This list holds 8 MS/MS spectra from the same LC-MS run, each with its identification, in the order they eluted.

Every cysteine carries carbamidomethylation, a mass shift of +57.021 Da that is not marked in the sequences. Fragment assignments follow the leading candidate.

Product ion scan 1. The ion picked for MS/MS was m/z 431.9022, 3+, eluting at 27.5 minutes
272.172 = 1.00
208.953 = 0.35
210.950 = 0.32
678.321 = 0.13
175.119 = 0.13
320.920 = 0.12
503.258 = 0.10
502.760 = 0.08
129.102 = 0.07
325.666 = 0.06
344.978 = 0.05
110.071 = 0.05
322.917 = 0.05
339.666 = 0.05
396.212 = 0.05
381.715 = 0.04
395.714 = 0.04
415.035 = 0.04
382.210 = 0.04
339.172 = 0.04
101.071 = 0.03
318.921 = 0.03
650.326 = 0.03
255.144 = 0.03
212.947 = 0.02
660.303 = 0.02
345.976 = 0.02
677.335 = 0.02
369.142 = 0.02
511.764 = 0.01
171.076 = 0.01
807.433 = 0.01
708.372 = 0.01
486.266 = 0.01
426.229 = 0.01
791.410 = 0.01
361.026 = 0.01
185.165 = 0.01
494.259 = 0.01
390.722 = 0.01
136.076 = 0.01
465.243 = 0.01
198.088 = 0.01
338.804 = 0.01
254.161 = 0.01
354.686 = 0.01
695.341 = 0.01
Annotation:
m/z 175.119: y1
m/z 272.172: y2
m/z 486.266: y4
m/z 426.229: y7^2
m/z 695.341: b6
m/z 511.764: b9^2
m/z 254.161: y2-18
m/z 255.144: y2-17
m/z 198.088: b2-18
m/z 677.335: b6-18
m/z 678.321: b6-17
m/z 339.172: b6-18^2
m/z 339.666: b6-17^2
m/z 791.410: b7-17
m/z 395.714: b7-18^2
m/z 396.212: b7-17^2
m/z 502.760: b9-18^2
m/z 503.258: b9-17^2
m/z 101.071: a1
m/z 465.243: int. DHIV
m/z 110.071: imm. H
Suggested sequence: QSVKDHIVDPR - 99%
Modified residues: none | Precursor error: +0.8 ppm | Residues whose order the peaks leave open: Q1-K4, D5-H6, V8-D9

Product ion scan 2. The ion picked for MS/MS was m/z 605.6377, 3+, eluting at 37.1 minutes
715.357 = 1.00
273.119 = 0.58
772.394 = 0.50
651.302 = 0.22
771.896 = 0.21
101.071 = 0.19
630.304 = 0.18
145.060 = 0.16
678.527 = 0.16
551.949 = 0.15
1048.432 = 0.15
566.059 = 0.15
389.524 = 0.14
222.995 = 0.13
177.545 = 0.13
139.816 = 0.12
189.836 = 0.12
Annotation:
m/z 630.304: y10^2
m/z 715.357: y12^2
m/z 771.896: y13^2
m/z 145.060: b2
m/z 273.119: b3
m/z 101.071: imm. Q
Suggested sequence: SGQLGLPDEENRRESK - 90%
Modified residues: none | Precursor error: -0.3 ppm | Residues whose order the peaks leave open: S1-G2, G5-L6, P7-K16

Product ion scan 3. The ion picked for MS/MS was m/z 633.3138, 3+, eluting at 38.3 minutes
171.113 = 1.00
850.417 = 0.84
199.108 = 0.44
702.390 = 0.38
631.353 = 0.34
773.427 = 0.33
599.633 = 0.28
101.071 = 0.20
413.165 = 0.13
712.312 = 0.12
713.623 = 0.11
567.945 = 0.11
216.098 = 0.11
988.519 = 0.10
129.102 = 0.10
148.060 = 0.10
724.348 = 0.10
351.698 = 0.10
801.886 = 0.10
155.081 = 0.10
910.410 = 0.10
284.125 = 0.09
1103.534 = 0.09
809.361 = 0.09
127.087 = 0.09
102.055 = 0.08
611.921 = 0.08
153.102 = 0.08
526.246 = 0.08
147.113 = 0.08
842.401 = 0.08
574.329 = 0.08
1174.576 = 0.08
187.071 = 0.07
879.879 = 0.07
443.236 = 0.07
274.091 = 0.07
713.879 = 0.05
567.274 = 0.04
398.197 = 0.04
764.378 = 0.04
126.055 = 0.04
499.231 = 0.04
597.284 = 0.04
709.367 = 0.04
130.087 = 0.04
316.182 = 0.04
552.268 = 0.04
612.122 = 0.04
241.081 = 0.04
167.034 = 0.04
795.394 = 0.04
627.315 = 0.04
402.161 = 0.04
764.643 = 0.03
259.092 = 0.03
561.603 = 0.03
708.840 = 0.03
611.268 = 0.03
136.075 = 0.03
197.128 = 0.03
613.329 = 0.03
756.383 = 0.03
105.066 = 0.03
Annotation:
m/z 147.113: y1
m/z 574.329: y5
m/z 631.353: y6
m/z 316.182: y6^2
m/z 702.390: y7
m/z 351.698: y7^2
m/z 773.427: y8
m/z 988.519: y10
m/z 1103.534: y11
m/z 552.268: y11^2
m/z 1174.576: y12
m/z 801.886: y16^2
m/z 850.417: y17^2
m/z 599.633: y18^3
m/z 199.108: b2
m/z 611.268: b6
m/z 724.348: b7
m/z 795.394: b8
m/z 910.410: b9
m/z 129.102: y1-18
m/z 130.087: y1-17
m/z 764.378: y15-18^2
m/z 171.113: a2
m/z 627.315: p-18^3
m/z 127.087: int. PG-28
m/z 155.081: int. PG
m/z 187.071: int. GE
m/z 216.098: int. SQ
m/z 241.081: int. EE-18
m/z 259.092: int. EE
m/z 284.125: int. PGE
m/z 402.161: int. ADSQ
m/z 413.165: int. PGEE
m/z 597.284: int. PGEELA
m/z 101.071: imm. Q
m/z 102.055: imm. E
Suggested sequence: TPPGEELADSQAAGGNQKK - 99%
Modified residues: none | Precursor error: +1.0 ppm | Residues whose order the peaks leave open: G4-E6, S10-Q11, G15-K18

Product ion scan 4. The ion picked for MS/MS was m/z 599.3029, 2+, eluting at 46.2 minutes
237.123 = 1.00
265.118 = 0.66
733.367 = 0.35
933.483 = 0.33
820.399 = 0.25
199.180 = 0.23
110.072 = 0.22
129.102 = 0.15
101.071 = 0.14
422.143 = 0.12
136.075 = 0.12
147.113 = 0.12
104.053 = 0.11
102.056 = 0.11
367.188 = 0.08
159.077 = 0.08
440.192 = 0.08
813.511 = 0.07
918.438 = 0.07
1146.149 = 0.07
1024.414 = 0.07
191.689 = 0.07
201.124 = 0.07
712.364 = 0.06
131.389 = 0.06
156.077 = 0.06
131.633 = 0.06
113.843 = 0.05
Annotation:
m/z 147.113: y1
m/z 733.367: y7
m/z 367.188: y7^2
m/z 820.399: y8
m/z 933.483: y9
m/z 265.118: b2
m/z 129.102: y1-18
m/z 237.123: a2
m/z 201.124: int. LS
m/z 102.056: imm. E
m/z 136.075: imm. Y
Suggested sequence: TYLSPATSETK - 90%
Modified residues: none | Precursor error: -1.0 ppm | Residues whose order the peaks leave open: T1-Y2, P5-T10

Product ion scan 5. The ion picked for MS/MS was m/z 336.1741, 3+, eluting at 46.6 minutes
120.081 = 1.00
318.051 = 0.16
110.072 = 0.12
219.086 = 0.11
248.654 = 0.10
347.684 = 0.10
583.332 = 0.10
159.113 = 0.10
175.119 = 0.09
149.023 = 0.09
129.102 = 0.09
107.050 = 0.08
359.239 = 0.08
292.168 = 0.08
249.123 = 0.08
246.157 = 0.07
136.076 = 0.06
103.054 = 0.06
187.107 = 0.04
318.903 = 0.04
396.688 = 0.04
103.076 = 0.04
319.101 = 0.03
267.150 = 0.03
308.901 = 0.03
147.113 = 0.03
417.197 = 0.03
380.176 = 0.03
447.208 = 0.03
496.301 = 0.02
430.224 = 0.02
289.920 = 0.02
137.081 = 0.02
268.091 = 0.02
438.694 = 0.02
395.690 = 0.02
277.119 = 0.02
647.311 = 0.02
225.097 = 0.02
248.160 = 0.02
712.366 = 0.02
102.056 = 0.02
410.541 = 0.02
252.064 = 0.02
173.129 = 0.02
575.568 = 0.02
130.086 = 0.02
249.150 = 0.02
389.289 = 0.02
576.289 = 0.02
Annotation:
m/z 175.119: y1
m/z 246.157: y2
m/z 359.239: y3
m/z 496.301: y4
m/z 248.654: y4^2
m/z 583.332: y5
m/z 292.168: y5^2
m/z 712.366: y6
m/z 430.224: y7^2
m/z 347.684: y6-18^2
m/z 267.150: a2
m/z 225.097: int. SH
m/z 249.123: int. FE-28
m/z 277.119: int. FE
m/z 102.056: imm. E
m/z 110.072: imm. H
m/z 120.081: imm. F
Suggested sequence: FFESHIAR - 99%
Modified residues: none | Precursor error: -2.7 ppm | Residues whose order the peaks leave open: none

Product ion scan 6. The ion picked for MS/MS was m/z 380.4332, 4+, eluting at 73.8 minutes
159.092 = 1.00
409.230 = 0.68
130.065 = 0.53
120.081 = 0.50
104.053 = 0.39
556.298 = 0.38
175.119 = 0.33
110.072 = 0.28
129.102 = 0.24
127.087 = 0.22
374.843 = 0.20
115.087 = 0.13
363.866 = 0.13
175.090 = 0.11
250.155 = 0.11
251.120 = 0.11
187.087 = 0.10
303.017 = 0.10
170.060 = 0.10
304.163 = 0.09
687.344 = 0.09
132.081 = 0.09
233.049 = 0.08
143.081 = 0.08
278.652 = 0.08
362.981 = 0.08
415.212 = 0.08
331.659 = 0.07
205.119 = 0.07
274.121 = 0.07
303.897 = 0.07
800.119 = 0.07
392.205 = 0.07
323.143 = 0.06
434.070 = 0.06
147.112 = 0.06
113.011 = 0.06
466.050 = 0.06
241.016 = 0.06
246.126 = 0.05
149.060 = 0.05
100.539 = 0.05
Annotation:
m/z 175.119: y1
m/z 409.230: y3
m/z 205.119: y3^2
m/z 556.298: y4
m/z 278.652: y4^2
m/z 687.344: y5
m/z 415.212: y7^2
m/z 392.205: y3-17
m/z 115.087: int. AA-28
m/z 143.081: int. AA
m/z 274.121: int. SW
m/z 104.053: imm. M
m/z 110.072: imm. H
m/z 120.081: imm. F
m/z 159.092: imm. W
Suggested sequence: KCQSWAAMFPHR - 90%
Modified residues: only the fixed ones | Precursor error: +1.1 ppm | Residues whose order the peaks leave open: K1-W5, P10-H11

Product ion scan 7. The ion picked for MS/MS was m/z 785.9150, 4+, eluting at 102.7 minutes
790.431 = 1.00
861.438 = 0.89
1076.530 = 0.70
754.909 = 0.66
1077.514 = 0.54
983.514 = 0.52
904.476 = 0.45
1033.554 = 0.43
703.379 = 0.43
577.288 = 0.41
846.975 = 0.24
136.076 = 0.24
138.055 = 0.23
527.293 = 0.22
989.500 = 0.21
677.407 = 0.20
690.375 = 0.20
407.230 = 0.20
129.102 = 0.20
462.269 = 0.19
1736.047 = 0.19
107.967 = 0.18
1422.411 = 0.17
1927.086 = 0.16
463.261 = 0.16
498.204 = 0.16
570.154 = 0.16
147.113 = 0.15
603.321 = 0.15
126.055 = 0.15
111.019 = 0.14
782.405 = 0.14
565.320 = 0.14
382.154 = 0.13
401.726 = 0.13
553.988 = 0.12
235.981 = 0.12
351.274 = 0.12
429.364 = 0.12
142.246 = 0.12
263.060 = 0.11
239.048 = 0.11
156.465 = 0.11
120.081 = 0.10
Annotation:
m/z 462.269: y4
m/z 577.288: y5
m/z 690.375: y6
m/z 861.438: y8
m/z 989.500: y9
m/z 1076.530: y10
m/z 677.407: b6
m/z 754.909: b14^2
m/z 790.431: b15^2
m/z 527.293: b15^3
m/z 846.975: b16^2
m/z 904.476: b17^2
m/z 603.321: b17^3
m/z 983.514: b19^2
Suggested sequence: RPPTPKPPPVSEPQALDTGVSQGNLDSLSR - 90%
Modified residues: none | Precursor error: +1.5 ppm | Residues whose order the peaks leave open: R1-K6, P7-Q14, T18-G19, G23-N24, S27-R30

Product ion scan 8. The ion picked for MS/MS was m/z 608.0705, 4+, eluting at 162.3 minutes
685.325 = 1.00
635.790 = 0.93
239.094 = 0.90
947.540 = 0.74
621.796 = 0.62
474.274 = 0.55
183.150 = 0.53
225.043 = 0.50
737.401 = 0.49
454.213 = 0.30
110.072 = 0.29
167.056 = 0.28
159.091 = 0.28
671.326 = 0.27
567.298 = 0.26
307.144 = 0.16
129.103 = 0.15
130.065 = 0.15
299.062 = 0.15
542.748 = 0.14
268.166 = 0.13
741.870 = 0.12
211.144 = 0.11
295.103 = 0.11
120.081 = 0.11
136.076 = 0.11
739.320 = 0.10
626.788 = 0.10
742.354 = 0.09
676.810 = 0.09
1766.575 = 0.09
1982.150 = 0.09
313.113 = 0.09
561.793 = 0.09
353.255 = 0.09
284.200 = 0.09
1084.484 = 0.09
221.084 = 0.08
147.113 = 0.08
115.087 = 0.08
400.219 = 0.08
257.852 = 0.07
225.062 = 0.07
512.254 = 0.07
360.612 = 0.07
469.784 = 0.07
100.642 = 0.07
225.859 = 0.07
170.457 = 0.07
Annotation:
m/z 147.113: y1
m/z 307.144: y2
m/z 454.213: y3
m/z 567.298: y4
m/z 737.401: y6
m/z 947.540: y8
m/z 474.274: y8^2
m/z 1084.484: b11
m/z 542.748: b11^2
m/z 635.790: b12^2
m/z 685.325: b13^2
m/z 741.870: b14^2
m/z 129.103: y1-18
m/z 626.788: b12-18^2
m/z 676.810: b13-17^2
m/z 183.150: int. IP-28
m/z 211.144: int. IP
m/z 268.166: int. PIG
m/z 110.072: imm. H
m/z 120.081: imm. F
m/z 159.091: imm. W
Suggested sequence: SCHTGLGRSAGWVIPIGLLFCK - 90%
Modified residues: only the fixed ones | Precursor error: +0.9 ppm | Residues whose order the peaks leave open: S1-G11, P15-I16, G17-L18

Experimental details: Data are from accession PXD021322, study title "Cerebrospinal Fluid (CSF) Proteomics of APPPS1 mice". This one is from Mus musculus. The sample: material: cerebrospinal fluid; time: adult. Proteolysis was carried out with trypsin. Mass spectrometer: Q Exactive. Fragmentation method: HCD.